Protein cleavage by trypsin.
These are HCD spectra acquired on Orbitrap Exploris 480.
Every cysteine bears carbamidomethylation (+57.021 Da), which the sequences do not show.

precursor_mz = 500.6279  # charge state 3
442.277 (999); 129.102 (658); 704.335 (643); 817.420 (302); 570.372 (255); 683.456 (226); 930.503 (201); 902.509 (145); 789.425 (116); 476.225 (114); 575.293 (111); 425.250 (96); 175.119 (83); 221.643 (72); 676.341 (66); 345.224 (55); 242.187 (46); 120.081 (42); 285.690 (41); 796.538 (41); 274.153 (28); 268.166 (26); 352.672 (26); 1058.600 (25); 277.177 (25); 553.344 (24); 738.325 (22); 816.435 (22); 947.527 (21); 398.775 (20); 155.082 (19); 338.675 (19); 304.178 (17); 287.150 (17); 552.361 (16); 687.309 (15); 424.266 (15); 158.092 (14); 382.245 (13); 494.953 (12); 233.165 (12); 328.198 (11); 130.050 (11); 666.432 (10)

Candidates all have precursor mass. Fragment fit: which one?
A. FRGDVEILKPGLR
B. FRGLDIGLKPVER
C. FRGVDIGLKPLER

A fits best. Matched b and y ions by option: 17 for A, 2 for B and 3 for C.

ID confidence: secure
Peak assignments: 442.28 -> y4 | 704.34 -> b6 | 817.42 -> b7 | 570.37 -> y5 | 683.46 -> y6 | 930.50 -> b8 | 902.51 -> a8 | 789.43 -> a7 | 476.23 -> b4 | 575.29 -> b5 | 425.25 -> y4-NH3 | 175.12 -> y1 | 221.64 -> y4 2+ | 676.34 -> a6 | 345.22 -> y3 | 242.19 -> int(LK) | 120.08 -> imm. F | 285.69 -> y5 2+ | 796.54 -> y7 | 268.17 -> int(PGL) | 352.67 -> b6 2+ | 1058.60 -> b9 | 277.18 -> y5-NH3 2+ | 553.34 -> y5-NH3 | 398.78 -> y7 2+ | 155.08 -> int(PG) | 304.18 -> b2 | 287.15 -> b2-NH3 | 687.31 -> b6-NH3 | 424.27 -> y4-H2O | 158.09 -> y1-NH3 | 494.95 -> prec-NH3 3+ | 328.20 -> y3-NH3 | 666.43 -> y6-NH3